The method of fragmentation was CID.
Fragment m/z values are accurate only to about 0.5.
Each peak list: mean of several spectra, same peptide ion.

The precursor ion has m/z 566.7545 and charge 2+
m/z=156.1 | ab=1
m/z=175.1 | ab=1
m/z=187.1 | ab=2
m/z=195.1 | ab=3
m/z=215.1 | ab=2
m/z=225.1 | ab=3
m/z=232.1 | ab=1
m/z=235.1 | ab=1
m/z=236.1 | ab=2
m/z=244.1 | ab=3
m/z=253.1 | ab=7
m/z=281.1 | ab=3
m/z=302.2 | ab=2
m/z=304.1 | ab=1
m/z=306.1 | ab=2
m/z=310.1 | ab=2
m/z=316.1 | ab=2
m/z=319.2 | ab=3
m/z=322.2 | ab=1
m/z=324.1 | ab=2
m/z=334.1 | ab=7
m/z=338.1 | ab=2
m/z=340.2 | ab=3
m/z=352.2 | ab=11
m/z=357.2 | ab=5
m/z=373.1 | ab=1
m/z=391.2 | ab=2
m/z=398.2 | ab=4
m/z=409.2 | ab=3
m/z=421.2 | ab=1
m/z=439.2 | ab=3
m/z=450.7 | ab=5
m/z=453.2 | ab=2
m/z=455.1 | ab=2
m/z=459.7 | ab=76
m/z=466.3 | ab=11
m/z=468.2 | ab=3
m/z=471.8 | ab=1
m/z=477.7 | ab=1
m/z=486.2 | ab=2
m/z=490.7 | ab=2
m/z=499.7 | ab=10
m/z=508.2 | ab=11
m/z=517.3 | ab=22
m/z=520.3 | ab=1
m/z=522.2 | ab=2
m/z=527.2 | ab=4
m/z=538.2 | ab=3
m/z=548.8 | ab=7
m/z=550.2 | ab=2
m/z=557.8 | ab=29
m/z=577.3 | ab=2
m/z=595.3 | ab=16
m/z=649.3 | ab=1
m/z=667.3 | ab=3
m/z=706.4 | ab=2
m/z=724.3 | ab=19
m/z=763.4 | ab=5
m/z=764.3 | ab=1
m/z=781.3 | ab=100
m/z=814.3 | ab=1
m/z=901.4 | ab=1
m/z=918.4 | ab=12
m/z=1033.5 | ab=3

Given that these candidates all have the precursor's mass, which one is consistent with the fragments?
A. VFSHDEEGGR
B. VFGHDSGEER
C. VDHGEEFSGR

Best fit: C
Tally of matched b and y ions: 7 for A, 7 for B and 21 for C.

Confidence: high, 99%
Labelled peaks: 175.1: y1, 232.1: y2, 319.2: y3, 324.1: a3, 334.1: b3-H2O, 352.2: b3, 409.2: b4, 459.7: y8^2, 466.3: y4, 508.2: y9-H2O^2, 517.3: y9^2, 538.2: b5, 557.8: prec-H2O^2, 577.3: y5-H2O, 595.3: y5, 667.3: b6, 724.3: y6, 763.4: y7-H2O, 781.3: y7, 814.3: b7, 918.4: y8, 1033.5: y9